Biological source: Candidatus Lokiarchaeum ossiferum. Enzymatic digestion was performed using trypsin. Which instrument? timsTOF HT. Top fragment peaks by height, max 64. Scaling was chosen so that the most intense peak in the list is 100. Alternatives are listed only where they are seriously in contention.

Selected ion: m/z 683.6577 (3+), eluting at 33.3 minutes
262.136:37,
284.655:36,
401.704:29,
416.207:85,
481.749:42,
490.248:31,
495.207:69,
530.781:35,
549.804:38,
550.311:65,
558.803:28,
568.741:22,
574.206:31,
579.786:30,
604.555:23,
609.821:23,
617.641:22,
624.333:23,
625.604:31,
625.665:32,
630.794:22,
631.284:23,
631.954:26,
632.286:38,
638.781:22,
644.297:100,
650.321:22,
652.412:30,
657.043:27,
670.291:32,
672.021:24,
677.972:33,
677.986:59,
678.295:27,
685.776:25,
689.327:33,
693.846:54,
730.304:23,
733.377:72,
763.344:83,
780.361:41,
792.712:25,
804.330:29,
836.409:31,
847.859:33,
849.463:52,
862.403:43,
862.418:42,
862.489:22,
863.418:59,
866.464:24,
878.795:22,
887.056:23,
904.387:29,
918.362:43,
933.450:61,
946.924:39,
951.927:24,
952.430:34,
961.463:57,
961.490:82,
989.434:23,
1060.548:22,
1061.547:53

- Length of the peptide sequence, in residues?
  17 residues in total.

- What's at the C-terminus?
  K = lysine.

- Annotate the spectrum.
  262.136 [y(2)], 490.248 [y(4)], 733.377 [y(6)], 961.490 [y(8)], 1060.548 [y(9)], 530.781 [y(9)^2], 946.924 [y(16)^2], 416.207 [b(3)], 644.297 [b(5)], 804.330 [b(6)], 918.362 [b(7)], 495.207 [b(8)^2], 780.361 [b(13)^2], 951.927 [b(16)^2], 677.986 [precursor-17^3], 574.206 [int PMC[Carbamidomethyl]NA], 952.430 [b(16)^2+i]

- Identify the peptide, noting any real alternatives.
  RVC[Carbamidomethyl]PMC[Carbamidomethyl]NAVDIKDVEDK, near certain

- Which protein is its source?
  Chromosome partition protein Smc (NEF87_004941, A0ABY6HYP9), residues 362 to 378.

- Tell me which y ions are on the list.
  y2, y4, y6, y8, y9 and y16.

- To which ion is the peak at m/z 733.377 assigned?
  m/z 733.377 is y(6): the last 6 residues (KDVEDK), charge 1+.

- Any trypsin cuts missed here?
  2: after R1 and K12.